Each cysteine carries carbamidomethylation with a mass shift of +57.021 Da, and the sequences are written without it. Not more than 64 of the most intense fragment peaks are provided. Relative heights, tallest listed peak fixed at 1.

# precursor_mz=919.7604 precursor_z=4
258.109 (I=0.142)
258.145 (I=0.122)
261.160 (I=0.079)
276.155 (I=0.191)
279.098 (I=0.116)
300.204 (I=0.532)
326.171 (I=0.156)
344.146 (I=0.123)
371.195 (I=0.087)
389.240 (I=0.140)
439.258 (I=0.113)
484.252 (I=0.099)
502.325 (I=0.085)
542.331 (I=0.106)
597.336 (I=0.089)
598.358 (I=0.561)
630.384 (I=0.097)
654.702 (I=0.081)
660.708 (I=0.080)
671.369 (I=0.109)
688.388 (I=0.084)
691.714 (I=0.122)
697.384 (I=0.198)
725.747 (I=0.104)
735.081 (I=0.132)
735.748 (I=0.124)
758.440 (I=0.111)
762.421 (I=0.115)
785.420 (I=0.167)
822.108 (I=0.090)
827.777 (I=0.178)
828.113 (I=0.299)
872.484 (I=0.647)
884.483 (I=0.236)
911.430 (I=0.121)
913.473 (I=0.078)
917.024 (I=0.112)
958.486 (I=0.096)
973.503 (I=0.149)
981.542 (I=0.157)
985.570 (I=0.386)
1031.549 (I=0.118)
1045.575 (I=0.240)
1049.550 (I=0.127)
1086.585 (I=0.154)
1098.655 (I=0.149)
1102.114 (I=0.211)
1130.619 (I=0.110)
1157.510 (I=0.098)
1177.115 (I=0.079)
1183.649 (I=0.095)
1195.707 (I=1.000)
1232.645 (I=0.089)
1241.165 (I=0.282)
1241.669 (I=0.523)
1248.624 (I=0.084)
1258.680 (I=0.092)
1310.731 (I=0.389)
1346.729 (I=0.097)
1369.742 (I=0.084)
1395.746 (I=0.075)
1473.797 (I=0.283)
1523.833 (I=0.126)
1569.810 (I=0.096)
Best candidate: KSVAGVENVFVQHKPVLEQLYDPLINQQLLEK (high)
Modified residues: none
Mass error: +2.4 ppm
Order not shown by the fragments: K1-V6, P15-L17, E31-K32
Peak identities:
258.109 (I=0.142) = int EQ
258.145 (I=0.122) = y2-H2O
261.160 (I=0.079) = ?
276.155 (I=0.191) = y2
279.098 (I=0.116) = int YD
300.204 (I=0.532) = ?
326.171 (I=0.156) = int DPL
344.146 (I=0.123) = ?
371.195 (I=0.087) = int LEQ
389.240 (I=0.140) = y3
439.258 (I=0.113) = int PVLE
484.252 (I=0.099) = int INQQ
502.325 (I=0.085) = y4
542.331 (I=0.106) = b6
597.336 (I=0.089) = ?
598.358 (I=0.561) = y10++
630.384 (I=0.097) = y5
654.702 (I=0.081) = b18+++
660.708 (I=0.080) = ?
671.369 (I=0.109) = b7
688.388 (I=0.084) = ?
691.714 (I=0.122) = ?
697.384 (I=0.198) = b19+++
725.747 (I=0.104) = ?
735.081 (I=0.132) = b20+++
735.748 (I=0.124) = ?
758.440 (I=0.111) = y6
762.421 (I=0.115) = b14++
785.420 (I=0.167) = b8
822.108 (I=0.090) = ?
827.777 (I=0.178) = b22+++
828.113 (I=0.299) = b22+++ M+1
872.484 (I=0.647) = y7
884.483 (I=0.236) = b9
911.430 (I=0.121) = ?
913.473 (I=0.078) = ?
917.024 (I=0.112) = b17++
958.486 (I=0.096) = ?
973.503 (I=0.149) = ?
981.542 (I=0.157) = b18++
985.570 (I=0.386) = y8
1031.549 (I=0.118) = b10
1045.575 (I=0.240) = b19++
1049.550 (I=0.127) = ?
1086.585 (I=0.154) = ?
1098.655 (I=0.149) = y9
1102.114 (I=0.211) = b20++
1130.619 (I=0.110) = b11
1157.510 (I=0.098) = ?
1177.115 (I=0.079) = ?
1183.649 (I=0.095) = b21++
1195.707 (I=1.000) = y10
1232.645 (I=0.089) = b22-NH3++
1241.165 (I=0.282) = b22++
1241.669 (I=0.523) = b22++ M+1
1248.624 (I=0.084) = ?
1258.680 (I=0.092) = b12
1310.731 (I=0.389) = y11
1346.729 (I=0.097) = ?
1369.742 (I=0.084) = ?
1395.746 (I=0.075) = b13
1473.797 (I=0.283) = y12
1523.833 (I=0.126) = b14
1569.810 (I=0.096) = ?

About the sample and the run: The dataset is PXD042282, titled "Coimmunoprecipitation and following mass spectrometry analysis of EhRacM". The sample was sourced from Entamoeba histolytica HM-1:IMSS. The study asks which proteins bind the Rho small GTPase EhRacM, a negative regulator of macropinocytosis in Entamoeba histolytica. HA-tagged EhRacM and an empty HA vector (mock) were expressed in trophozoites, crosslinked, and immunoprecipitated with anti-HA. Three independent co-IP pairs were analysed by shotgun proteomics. Conditions of this sample: strain: HM-1:IMSS; material: trophozoites; genotype: empty vector (pEhEx-HA mock); treatment: DSP crosslinking; medium: BIS medium; extract: anti-HA co-immunoprecipitation eluate. Digestion was done with trypsin. MS instrument: Orbitrap Fusion Lumos.